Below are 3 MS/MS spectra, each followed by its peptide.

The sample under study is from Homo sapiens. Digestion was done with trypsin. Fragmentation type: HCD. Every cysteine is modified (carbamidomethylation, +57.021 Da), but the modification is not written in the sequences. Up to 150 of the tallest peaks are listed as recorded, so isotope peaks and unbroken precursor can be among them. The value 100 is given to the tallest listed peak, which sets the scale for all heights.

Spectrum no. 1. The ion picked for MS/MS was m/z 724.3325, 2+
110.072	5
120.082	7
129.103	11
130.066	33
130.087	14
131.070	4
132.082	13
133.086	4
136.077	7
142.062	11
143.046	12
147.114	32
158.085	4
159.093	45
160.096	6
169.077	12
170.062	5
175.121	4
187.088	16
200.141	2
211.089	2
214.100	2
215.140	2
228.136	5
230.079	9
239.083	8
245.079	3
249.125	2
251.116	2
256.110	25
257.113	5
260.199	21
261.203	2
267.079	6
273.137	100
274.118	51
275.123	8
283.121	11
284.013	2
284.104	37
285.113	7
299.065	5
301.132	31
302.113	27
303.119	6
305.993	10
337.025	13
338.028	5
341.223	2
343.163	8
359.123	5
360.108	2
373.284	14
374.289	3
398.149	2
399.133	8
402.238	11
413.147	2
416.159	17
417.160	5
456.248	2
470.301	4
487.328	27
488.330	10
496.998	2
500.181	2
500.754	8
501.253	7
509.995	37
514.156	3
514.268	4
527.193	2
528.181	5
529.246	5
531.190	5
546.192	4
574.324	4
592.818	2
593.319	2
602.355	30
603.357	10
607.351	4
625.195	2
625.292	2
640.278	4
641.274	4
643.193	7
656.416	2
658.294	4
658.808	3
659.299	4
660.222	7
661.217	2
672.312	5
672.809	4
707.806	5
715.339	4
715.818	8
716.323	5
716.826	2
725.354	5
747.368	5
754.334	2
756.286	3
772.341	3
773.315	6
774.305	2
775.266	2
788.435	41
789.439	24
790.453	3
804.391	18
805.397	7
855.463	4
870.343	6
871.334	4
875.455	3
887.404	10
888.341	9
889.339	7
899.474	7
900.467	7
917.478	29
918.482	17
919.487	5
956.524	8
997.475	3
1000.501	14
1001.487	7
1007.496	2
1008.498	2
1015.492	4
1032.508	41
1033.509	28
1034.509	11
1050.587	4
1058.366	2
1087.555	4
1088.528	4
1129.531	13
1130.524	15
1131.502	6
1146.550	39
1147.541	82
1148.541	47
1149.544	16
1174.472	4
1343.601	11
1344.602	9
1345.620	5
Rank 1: NWN(deam)DEWDNLIK (prob. 0.98)
Annotated peaks: a2 at 273.137, y9 at 1147.541, y9 13C at 1148.541, W immonium at 159.093, y8 at 1032.508, y6 at 788.435, b2-NH3 at 284.104, y1 at 147.114, b2 at 301.132, y5 at 602.355, y7 at 917.478, y8 13C at 1033.509, int(WN(deam)) at 302.113, y4 at 487.328, y6 13C at 789.439, y2 at 260.199, b3 at 416.159, y7 13C at 918.482, y9 13C2 at 1149.544, y1-NH3 at 130.087, y3 at 373.284, y9-H2O at 1129.531, y1-H2O at 129.103, y8 13C2 at 1034.509, b2-H2O at 283.121, y5 13C at 603.357, y4 13C at 488.330, int(DN) at 230.079, precursor-NH3^2+ at 715.818, b3-NH3 at 399.133, int(DNL) at 343.163, y7-H2O at 899.474, int(WN(deam)) 13C at 303.119, W immonium 13C at 160.096, int(WDNL) at 529.246, y7 13C2 at 919.487, int(NL) at 228.136, b3 13C at 417.160, b4 at 531.190, precursor-NH3^2+ 13C at 716.323, y4-NH3 at 470.301, y3 13C at 374.289, b4-NH3 at 514.156, int(DE) at 245.079, int(NL-CO) at 200.141, precursor-NH3^2+ 13C2 at 716.826, b8-NH3 at 1058.366, int(N(deam)DE) at 360.108, b3-H2O at 398.149, y2 13C at 261.203, int(NLI) at 341.223, int(DNLI) at 456.248

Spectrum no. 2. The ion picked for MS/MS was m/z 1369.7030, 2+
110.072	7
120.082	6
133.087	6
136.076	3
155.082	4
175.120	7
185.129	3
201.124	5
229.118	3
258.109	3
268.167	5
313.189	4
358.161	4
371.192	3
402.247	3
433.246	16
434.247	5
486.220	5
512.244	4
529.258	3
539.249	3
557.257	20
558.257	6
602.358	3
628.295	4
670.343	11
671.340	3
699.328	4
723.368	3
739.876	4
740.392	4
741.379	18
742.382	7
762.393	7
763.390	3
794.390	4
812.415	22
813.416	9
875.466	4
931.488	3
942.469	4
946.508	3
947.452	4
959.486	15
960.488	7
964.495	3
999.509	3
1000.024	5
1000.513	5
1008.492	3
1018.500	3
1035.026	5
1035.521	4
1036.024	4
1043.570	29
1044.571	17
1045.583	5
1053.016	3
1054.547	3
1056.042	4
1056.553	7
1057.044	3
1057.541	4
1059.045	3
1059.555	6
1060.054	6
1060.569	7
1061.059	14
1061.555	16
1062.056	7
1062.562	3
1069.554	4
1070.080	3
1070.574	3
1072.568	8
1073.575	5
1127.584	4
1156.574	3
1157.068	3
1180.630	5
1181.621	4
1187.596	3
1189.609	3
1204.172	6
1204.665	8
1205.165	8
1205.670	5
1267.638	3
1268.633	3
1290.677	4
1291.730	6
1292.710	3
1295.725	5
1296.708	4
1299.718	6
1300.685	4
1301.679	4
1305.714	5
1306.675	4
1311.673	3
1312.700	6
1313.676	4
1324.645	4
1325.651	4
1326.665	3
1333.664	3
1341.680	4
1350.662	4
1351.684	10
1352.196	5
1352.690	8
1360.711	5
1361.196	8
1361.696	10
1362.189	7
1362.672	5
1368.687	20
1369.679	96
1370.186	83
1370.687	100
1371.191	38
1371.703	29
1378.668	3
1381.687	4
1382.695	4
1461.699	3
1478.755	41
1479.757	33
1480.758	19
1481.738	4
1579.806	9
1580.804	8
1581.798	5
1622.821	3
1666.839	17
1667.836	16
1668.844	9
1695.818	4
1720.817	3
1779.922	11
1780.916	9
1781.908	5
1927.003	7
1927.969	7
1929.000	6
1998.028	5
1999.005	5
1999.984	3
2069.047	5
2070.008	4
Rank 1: DLEQALAAFLSTPGGSHPALCSLNLR (prob. 0.99)
Annotated peaks: y14 at 1478.755, y14 13C at 1479.757, y9 at 1043.570, b8 at 812.415, b5 at 557.257, y14 13C2 at 1480.758, b7 at 741.379, a10 at 1044.571, y16 at 1666.839, a17 at 1667.836, b9 at 959.486, b6 at 670.343, y17 at 1779.922, a17 13C at 1668.844, b8 13C at 813.416, y17 13C at 1780.916, y15 at 1579.806, y15 13C at 1580.804, b10 at 1072.568, b9 13C at 960.488, b7 13C at 742.382, y1 at 175.120, y18 at 1927.003, y6 at 762.393, H immonium at 110.072, b5 13C at 558.257, F immonium at 120.082, y10 at 1180.630, precursor-H2O^2+ at 1360.711, y20 at 2069.047, a2 at 201.124, y19 at 1998.028, b4 at 486.220, b10 13C at 1073.575, y15 13C2 at 1581.798, y20^2+ at 1035.026, y17 13C2 at 1781.908, int(PG) at 155.082, y13 at 1381.687, y20^2+ 13C at 1035.521, b17 at 1695.818, y7 at 875.466, b8-H2O at 794.390, y14^2+ at 739.876, b9-NH3 at 942.469, y12-H2O at 1306.675, b3 at 358.161, y13 13C at 1382.695, y20^2+ 13C2 at 1036.024, int(QAL) at 313.189, y19^2+ at 999.509, int(EQ) at 258.109, int(LEQ) at 371.192, y5 at 602.358, b6 13C at 671.340, y11 13C at 1268.633, b2 at 229.118, y6 13C at 763.390, b5-H2O at 539.249, b10-H2O at 1054.547, int(AL) at 185.129, y8 at 946.508, y3 at 402.247, b7-H2O at 723.368, y11 at 1267.638, a5 at 529.258, a9 at 931.488

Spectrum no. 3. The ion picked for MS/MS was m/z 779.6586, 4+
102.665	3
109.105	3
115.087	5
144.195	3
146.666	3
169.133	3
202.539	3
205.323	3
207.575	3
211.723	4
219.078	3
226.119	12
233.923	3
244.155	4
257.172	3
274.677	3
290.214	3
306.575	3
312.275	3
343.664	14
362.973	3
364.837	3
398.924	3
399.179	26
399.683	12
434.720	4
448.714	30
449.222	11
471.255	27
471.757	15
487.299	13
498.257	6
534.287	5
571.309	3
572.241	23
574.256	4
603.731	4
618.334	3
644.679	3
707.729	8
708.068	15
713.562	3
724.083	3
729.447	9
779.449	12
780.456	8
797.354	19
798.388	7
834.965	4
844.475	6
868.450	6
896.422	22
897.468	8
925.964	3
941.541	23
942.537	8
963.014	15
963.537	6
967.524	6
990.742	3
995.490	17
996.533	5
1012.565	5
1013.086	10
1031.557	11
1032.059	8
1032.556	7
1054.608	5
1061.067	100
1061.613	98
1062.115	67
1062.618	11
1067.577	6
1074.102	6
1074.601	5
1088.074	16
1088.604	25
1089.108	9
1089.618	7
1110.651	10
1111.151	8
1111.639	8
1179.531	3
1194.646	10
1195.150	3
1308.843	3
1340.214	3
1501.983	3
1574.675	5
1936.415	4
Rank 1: DRDGQPQVVPVAADQREVTIPDLEPSRK (prob. 0.90)
Annotated peaks: y19^2+ at 1061.067, b8^2+ at 448.714, y8^2+ at 471.255, b7^2+ at 399.179, b5 at 572.241, b8 at 896.422, b7 at 797.354, b9 at 995.490, b20^2+ at 1088.074, y8^2+ 13C at 471.757, y17^2+ at 963.014, y4 at 487.299, b7^2+ 13C at 399.683, int(QP) at 226.119, b9^2+ at 498.257, y4^2+ at 244.155